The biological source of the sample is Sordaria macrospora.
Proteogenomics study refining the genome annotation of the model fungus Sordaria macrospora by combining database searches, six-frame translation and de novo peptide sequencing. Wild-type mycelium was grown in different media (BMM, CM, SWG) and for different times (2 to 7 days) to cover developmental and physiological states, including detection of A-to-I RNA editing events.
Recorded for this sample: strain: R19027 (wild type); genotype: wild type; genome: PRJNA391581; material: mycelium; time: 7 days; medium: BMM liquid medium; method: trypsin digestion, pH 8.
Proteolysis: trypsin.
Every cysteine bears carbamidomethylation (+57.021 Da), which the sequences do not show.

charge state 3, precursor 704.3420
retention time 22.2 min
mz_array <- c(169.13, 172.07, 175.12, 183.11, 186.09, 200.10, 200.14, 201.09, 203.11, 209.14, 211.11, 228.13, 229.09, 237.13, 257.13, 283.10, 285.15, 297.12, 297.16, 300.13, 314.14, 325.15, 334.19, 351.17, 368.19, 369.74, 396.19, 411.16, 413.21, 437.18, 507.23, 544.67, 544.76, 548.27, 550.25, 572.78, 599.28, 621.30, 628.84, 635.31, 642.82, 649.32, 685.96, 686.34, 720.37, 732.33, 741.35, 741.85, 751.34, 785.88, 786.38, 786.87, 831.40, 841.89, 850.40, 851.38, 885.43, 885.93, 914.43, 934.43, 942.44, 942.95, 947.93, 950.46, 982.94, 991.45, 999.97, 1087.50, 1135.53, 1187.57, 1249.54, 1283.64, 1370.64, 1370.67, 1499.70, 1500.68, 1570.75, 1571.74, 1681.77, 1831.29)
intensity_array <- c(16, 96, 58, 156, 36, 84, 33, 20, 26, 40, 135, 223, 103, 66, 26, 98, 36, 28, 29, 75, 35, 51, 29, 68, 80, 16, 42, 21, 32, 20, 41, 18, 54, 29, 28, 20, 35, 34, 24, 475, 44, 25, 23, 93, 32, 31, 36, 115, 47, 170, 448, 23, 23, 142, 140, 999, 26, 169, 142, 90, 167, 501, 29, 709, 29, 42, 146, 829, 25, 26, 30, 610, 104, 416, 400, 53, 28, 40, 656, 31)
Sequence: LNGGAQAESPVHVTDSTNASR
Match confidence: 99%
Formula: C85H139N29O34; Calculated monoisotopic mass: 2110.0039 Da; Precursor error: +0.1 ppm; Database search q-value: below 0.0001; Protein: glycerol kinase (SMACR_07929, A0A8S8ZG66); Position in protein: 233-253; Organism: Sordaria macrospora; Observed mass: 2110.004 Da; Stretches of unproven order: L1-N2, P10-V11, T14-D15, T17-S20
Assignments: 851.38 = y8; 1087.50 = y10; 950.46 = y9; 1681.77 = y16-NH3; 1283.64 = y12; 635.31 = y6; 1370.67 = y13; 1499.70 = y14; 228.13 = b2; 785.88 = y15²⁺; 942.44 = y19²⁺; 211.11 = b2-NH3; 741.85 = y14-NH3²⁺; 229.09 = int. NGG; 172.07 = int. NG; 200.10 = int. AQ; 300.13 = int. NGGA; 237.13 = int. VH; 175.12 = y1; 325.15 = b4-NH3; 396.19 = b5-NH3; 1571.74 = y15 13C; 209.14 = int. VH-CO; 186.09 = int. NA; 285.15 = b3; 741.35 = b8; 314.14 = int. GGAQ; 200.14 = a2; 413.21 = b5; 732.33 = y7-H2O; 334.19 = int. PVH; 548.27 = y5; 1570.75 = y15; 257.13 = int. GAQ; 885.43 = y17²⁺; 201.09 = int. AE